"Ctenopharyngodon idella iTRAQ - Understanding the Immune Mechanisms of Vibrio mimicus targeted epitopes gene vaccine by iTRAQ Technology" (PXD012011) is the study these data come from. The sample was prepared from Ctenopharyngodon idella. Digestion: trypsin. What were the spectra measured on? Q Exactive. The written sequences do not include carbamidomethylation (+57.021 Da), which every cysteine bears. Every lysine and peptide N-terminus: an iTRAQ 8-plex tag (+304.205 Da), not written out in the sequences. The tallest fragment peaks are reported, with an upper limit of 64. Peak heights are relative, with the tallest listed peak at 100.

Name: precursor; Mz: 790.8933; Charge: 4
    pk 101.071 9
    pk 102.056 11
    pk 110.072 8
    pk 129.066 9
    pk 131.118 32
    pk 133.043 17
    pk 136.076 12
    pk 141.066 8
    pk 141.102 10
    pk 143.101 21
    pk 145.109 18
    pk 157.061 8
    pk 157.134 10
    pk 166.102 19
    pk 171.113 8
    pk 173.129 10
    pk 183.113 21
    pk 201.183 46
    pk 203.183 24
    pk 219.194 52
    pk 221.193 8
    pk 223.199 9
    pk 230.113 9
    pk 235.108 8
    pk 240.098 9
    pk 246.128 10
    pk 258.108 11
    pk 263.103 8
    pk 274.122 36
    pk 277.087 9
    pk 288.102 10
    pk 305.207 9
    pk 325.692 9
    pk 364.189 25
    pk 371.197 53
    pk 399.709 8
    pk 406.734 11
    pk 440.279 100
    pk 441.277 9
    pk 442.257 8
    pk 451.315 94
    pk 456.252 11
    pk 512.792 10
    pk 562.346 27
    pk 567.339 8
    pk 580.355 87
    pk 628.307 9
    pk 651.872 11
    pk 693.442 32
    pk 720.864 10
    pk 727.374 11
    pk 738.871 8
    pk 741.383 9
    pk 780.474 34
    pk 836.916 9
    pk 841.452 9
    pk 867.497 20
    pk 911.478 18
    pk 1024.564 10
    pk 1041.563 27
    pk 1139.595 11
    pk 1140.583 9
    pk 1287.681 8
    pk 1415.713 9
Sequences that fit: unidentified